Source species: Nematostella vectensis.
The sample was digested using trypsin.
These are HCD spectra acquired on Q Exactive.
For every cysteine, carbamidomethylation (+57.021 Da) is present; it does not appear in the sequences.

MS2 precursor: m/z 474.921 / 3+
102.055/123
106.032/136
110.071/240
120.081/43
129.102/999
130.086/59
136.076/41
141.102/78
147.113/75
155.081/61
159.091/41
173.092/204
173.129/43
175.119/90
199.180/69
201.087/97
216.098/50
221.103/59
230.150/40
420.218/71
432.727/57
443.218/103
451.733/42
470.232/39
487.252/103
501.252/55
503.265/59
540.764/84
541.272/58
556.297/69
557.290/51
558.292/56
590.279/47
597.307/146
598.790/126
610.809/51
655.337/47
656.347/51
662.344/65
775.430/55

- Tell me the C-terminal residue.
  Lysine [K].

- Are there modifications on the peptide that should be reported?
  No, none.

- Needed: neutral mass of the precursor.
  The neutral mass is 1421.741 Da, from (m/z − 1.00728) × 3.

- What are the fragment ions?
  y1 147.113, y5 656.347, y7^2+ 432.727, y9^2+ 540.764, y10^2+ 597.307, b2 230.150, y1-H2O 129.102, y1-NH3 130.086, imm. E 102.055, imm. H 110.071, imm. W 159.091

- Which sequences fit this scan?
  TKISEHAVHWSK
Estimated probability: 0.99
Competing matches: none in contention